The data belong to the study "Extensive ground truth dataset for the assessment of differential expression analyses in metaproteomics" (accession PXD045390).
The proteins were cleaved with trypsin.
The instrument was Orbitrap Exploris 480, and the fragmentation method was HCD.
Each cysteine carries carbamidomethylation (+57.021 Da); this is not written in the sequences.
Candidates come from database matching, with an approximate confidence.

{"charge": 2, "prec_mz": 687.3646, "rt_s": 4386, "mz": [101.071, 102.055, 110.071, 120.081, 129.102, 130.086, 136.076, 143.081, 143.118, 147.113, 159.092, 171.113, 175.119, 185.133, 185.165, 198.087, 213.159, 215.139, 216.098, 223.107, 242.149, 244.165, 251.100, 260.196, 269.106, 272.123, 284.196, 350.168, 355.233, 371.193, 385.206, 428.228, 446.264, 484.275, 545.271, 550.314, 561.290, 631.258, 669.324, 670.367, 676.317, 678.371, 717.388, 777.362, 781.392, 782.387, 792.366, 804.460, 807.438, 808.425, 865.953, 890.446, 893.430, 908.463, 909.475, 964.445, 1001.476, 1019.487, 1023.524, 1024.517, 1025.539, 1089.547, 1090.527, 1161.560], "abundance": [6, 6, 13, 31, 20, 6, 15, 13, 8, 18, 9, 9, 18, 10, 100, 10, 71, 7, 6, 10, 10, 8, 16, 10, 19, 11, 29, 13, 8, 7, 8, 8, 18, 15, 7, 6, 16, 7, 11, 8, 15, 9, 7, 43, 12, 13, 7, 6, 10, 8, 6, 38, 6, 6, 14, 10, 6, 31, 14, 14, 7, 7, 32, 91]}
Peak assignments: 102.055 is Imm-E | 129.102 is y1-H2O | 130.086 is y1-NH3 | 143.081 is int(AA) | 143.118 is int(VA-CO) | 147.113 is y1 | 171.113 is int(VA) | 185.165 is a2 | 213.159 is b2 | 215.139 is int(IT) | 242.149 is int(VAA) | 260.196 is y2 | 272.123 is int(AAE) | 284.196 is b3 | 355.233 is b4 | 371.193 is int(VAAE) | 385.206 is int(AAEI) | 446.264 is y4 | 484.275 is b5 | 561.290 is y5 | 676.317 is y6 | 777.362 is y7 | 890.446 is y8 | 1001.476 is y9-H2O | 1019.487 is y9 | 1090.527 is y10 | 1161.560 is y11
Assignment: IVAAEITDN(+0.98)GEIK, 99%
Modifications: deamidation on N9
Chemical formula: C59H100N14O23
Explained intensity: 63%
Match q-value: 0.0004
Measured neutral mass: 1372.715 Da
Order taken from the database: I1-V2, G10-E11